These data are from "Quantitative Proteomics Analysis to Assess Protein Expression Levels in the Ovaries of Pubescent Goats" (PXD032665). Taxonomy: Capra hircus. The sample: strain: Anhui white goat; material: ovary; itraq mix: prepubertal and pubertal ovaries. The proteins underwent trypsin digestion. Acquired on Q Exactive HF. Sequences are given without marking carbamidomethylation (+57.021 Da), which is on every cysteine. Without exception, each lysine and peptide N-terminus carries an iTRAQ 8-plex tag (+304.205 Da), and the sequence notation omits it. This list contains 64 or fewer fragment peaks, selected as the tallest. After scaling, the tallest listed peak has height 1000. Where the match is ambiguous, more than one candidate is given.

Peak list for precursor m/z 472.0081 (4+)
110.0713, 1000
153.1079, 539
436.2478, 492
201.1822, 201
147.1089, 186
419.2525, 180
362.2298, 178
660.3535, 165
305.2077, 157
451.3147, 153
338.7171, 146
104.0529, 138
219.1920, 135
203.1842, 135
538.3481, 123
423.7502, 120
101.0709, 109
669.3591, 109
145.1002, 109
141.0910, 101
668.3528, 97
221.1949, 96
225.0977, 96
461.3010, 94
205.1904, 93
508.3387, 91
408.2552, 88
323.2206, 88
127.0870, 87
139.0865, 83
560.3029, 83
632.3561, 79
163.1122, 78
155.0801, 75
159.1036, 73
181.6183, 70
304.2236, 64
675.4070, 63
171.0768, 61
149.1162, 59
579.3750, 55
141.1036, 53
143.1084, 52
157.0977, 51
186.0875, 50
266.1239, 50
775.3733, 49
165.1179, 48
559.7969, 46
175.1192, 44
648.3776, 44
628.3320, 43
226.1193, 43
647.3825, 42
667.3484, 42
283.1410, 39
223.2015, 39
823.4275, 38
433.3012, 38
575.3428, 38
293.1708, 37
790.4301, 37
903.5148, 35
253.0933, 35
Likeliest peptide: MPPSHQLDHSK 0.99
Chemical formula: C68[13C]14H133N23[15N]2O23S
Calculated mass: 1884.0137 Da
Precursor error: -5.5 ppm
Explained intensity: 36%
Neutral mass: 1884.003 Da
Annotation: 110.0713 (imm H), 436.2478 (b1), 305.2077 (whole tag), 451.3147 (y1), 104.0529 (imm M), 538.3481 (y2), 101.0709 (imm Q), 668.3528 (y9-NH3(2+)), 408.2552 (a1), 675.4070 (y3), 628.3320 (y8(2+)), 433.3012 (y1-H2O), 790.4301 (y4), 903.5148 (y5)